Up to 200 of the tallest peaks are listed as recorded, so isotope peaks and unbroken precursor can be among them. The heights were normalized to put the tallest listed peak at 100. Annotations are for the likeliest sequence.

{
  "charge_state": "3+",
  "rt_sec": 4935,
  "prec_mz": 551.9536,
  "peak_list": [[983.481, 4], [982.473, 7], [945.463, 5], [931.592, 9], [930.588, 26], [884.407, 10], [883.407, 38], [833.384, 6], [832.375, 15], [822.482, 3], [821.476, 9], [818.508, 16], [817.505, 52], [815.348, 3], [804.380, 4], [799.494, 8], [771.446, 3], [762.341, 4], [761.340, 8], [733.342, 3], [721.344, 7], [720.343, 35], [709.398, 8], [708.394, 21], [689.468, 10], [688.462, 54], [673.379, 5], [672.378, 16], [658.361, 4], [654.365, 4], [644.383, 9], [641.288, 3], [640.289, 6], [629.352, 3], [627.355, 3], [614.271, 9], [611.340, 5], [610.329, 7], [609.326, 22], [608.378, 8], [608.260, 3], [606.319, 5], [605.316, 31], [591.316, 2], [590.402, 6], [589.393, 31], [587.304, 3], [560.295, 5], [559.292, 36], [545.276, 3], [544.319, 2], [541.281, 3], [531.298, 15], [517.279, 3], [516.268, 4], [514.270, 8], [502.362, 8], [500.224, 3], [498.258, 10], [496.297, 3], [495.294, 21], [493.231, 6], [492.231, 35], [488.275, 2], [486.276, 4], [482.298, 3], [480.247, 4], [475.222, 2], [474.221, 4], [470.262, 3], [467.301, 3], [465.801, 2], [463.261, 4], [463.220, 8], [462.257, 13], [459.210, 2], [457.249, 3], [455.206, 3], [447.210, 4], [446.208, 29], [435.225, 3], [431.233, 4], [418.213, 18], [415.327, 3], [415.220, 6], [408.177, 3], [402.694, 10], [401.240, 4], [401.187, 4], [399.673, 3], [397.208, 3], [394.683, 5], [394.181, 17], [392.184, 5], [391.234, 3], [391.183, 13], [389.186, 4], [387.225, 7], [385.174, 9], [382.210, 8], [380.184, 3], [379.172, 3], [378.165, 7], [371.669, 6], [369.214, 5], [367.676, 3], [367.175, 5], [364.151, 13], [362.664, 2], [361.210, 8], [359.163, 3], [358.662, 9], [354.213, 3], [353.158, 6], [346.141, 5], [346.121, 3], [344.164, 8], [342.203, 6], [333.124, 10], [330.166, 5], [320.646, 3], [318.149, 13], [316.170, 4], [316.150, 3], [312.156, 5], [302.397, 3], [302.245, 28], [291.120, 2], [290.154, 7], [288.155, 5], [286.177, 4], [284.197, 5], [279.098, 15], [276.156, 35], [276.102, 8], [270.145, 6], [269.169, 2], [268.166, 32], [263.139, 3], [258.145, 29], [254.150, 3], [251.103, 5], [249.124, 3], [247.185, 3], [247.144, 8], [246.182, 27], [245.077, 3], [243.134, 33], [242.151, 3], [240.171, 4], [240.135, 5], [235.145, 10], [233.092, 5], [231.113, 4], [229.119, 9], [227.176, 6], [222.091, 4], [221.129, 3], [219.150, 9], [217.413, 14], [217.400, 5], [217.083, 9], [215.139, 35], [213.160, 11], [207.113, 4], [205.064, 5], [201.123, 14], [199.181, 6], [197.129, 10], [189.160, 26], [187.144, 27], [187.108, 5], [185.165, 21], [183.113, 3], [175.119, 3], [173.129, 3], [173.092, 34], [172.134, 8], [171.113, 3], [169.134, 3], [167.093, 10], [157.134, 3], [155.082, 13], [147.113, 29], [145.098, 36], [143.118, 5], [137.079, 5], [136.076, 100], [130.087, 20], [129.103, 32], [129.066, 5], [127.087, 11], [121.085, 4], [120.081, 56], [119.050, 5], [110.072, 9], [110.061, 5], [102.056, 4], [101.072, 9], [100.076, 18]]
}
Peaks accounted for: 101.072 (a2), 102.056 (imm. E), 129.066 (b2), 129.103 (y1-H2O), 130.087 (y1-NH3), 136.076 (imm. Y), 137.079 (imm. Y isotope), 147.113 (y1), 258.145 (y2-H2O), 276.102 (b3), 276.156 (y2), 284.197 (int(GII)), 312.156 (int(DIT-H2O)), 318.149 (int(M[+15.9949]GI)), 330.166 (int(DIT)), 333.124 (b4), 378.165 (int(VYD)), 379.172 (int(VYD) isotope), 382.210 (b5-CH4SO), 389.186 (int(AM[+15.9949]GI)), 391.183 (y3), 392.184 (int(YDI)), 418.213 (a5), 431.233 (int(M[+15.9949]GII)), 446.208 (b5), 447.210 (b5 isotope), 459.210 (int(ITDE)), 474.221 (y4-H2O), 475.222 (y4-H2O isotope), 492.231 (y4), 493.231 (int(YDIT)), 495.294 (b6-CH4SO), 496.297 (b6-CH4SO isotope), 531.298 (a6), 541.281 (b6-H2O), 559.292 (b6), 560.295 (b6 isotope), 587.304 (y5-H2O), 605.316 (y5), 606.319 (y5 isotope), 608.378 (b7-CH4SO), 644.383 (a7), 654.365 (b7-H2O), 672.378 (b7), 673.379 (b7 isotope), 720.343 (y6), 721.344 (y6 isotope), 771.446 (b8), 883.407 (y7), 884.407 (y7 isotope), 982.473 (y8), 983.481 (y8 isotope)
Putative IDs:
- GAM[+15.9949]GIILVYDITDEK (99%)
Mods: oxidation on M3
Molecular formula: C73H120N16O25S
Intensity explained: 36%
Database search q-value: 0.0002
Protein: Ras-related protein Rab-13 (RAB13, P51153)
Taxon: Homo sapiens

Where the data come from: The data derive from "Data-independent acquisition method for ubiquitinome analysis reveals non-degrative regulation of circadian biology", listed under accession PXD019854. Material from Homo sapiens was analysed. Conditions of this sample: strain: U2OS; material: cells; treatment: MG132 (proteasome inhibitor); dose: 10 µM; time: 4 h; medium: DMEM with 10% fetal bovine serum; extract: diGly (K-ε-GG) antibody enrichment; fraction: pool P1. For digestion, trypsin was used. Instrument used: Q Exactive. Fragmentation used: HCD.